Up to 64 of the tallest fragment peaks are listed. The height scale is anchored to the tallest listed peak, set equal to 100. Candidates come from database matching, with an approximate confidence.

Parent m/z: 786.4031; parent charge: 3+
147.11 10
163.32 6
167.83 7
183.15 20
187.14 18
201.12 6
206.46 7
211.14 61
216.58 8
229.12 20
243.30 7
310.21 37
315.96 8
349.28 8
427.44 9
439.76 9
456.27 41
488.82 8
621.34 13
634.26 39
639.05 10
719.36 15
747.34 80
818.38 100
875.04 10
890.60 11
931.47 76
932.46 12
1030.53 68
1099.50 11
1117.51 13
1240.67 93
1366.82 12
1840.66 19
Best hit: LDDGSVVNMSVPIVLAIDDEQK
Assignment confidence: fairly high
Lower-ranked matches: none
PTMs: none; Calculated mass: 2356.1832 Da; Precursor error: +1.8 ppm; Share of listed intensity explained: 73%; Cleavages seen: 8 of 21; Protein: ATP sulfurylase 1, chloroplastic (APS1, Q9LIK9); Protein positions: 122-143; Taxon: Arabidopsis thaliana; Measured neutral mass: 2356.187 Da; Order taken from the database: L1-D2, D3-V11, P12-I13, D18-Q21
Peak identities: y1 147.11; int. PI-CO 183.15; a2 201.12; int. PI 211.14; b2 229.12; int. VPI 310.21; y5 634.26; y6 747.34; y7 818.38; y8 931.47; y9 1030.53; b11-H2O 1099.50; b11 1117.51; y11 1240.67

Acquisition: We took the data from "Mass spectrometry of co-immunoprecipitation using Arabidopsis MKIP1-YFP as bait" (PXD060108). Sample species: Arabidopsis thaliana. Sample details: strain: Col-0; extract: anti-YFP co-immunoprecipitate. For digestion, trypsin was used. The spectra were recorded on Q Exactive. Multiply charged fragments may be listed at their singly charged m/z, since the data were charge-deconvoluted.